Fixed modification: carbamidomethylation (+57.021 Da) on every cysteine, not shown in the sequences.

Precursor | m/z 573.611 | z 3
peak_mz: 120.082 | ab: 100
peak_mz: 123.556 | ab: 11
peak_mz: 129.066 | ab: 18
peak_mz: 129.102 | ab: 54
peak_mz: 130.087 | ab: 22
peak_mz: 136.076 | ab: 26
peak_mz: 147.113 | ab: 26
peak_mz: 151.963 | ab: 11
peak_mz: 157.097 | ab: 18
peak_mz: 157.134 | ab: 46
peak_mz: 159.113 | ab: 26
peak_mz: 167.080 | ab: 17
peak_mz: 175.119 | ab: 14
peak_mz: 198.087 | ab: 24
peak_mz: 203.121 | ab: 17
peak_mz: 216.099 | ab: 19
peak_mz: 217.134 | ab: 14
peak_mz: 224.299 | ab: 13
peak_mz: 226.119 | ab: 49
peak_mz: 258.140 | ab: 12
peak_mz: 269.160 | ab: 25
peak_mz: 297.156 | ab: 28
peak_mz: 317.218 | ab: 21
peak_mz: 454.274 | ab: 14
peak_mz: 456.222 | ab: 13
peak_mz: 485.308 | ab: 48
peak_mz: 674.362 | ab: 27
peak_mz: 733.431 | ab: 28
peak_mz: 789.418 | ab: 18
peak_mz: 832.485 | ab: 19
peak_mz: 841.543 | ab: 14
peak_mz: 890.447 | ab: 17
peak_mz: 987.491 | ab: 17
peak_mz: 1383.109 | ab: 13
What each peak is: [(147.113, "y1 +K"), (317.218, "y3 +GL"), (159.113, "y3²⁺"), (454.274, "y4 +H"), (674.362, "y6 +GY"), (890.447, "y8 +SE"), (987.491, "y9 +P"), (129.102, "y1-H2O"), (130.087, "y1-NH3"), (217.134, "a2"), (120.082, "imm. F"), (136.076, "imm. Y")]
Top candidate: FPQMVEPSEGYHGLK (confidence 90%)
PTMs: none | Elemental formula: C78H115N19O23S | Calculated monoisotopic mass: 1717.8134 Da | Backbone bonds with an ion: 6 of 14 | Protein's organism: Sordaria macrospora | Order not shown by the fragments: F1-E6, S8-E9, G10-Y11, G13-L14

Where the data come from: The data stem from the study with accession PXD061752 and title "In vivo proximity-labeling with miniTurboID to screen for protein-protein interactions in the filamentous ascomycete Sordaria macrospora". Biological source: Sordaria macrospora. Proximity labeling (BioID) with a smaller miniTurboID biotin ligase was tested in the filamentous fungus Sordaria macrospora, using the STRIPAK interactor SCI1 as bait. Strains expressing SCI1-TurboID, SCI1-miniTurboID (complementing a sci1 deletion) or free TurboID (control) were grown in three biological replicates, and biotinylated proteins were enriched and identified by label-free LC-MS. Sample conditions: material: mycelium, biotin affinity-enriched proteins; medium: Biomalt maize medium. Proteins were cut into peptides with trypsin. Tandem mass spectra were obtained on Q Exactive HF. The software merged each recognised isotope cluster into one peak at charge 1.